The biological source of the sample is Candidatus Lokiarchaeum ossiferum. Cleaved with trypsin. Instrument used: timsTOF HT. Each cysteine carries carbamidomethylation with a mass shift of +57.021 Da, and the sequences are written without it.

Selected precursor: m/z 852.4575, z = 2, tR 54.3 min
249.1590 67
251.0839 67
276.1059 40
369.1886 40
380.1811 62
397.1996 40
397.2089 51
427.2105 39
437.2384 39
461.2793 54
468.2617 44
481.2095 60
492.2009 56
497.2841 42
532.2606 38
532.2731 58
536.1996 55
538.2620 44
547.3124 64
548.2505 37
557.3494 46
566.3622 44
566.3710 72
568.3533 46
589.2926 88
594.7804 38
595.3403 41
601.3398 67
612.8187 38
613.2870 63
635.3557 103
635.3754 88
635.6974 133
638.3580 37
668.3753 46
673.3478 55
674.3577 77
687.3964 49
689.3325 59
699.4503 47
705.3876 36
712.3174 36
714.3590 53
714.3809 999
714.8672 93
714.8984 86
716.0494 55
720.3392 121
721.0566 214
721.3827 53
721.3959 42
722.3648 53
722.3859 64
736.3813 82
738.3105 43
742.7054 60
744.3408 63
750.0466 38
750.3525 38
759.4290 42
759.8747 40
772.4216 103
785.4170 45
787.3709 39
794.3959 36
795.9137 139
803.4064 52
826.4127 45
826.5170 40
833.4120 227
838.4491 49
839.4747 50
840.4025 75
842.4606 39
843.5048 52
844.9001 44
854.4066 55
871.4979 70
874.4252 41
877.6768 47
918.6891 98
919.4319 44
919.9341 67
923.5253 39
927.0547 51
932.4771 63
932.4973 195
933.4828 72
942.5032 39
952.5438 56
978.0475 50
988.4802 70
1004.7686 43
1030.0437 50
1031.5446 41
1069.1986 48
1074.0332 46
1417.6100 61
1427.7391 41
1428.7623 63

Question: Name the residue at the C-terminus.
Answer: That is lysine (K).

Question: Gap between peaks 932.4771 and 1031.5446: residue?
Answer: A difference of 99.0675 is observed; it matches valine (V), residue mass 99.0684.

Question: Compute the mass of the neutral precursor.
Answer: Applying (m/z − 1.00728) × 2 yields 1702.900 Da.

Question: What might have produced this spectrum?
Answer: IYPGELVVIMGPSGSGK (firm)

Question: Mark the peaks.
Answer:
a2 249.16
internal PGEL 397.21
y6 532.27
y7 589.29
internal PGELVV 595.34
b6 673.35
y15-H2O^2+ 705.39
y15^2+ 714.38
y8 720.34
b7 772.42
y16^2+ 795.91
y9 833.41
b8 871.50
y10 932.48
y10 isotope 933.48
y11 1031.54
y15 1427.74

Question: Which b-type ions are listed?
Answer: b6, b7 and b8.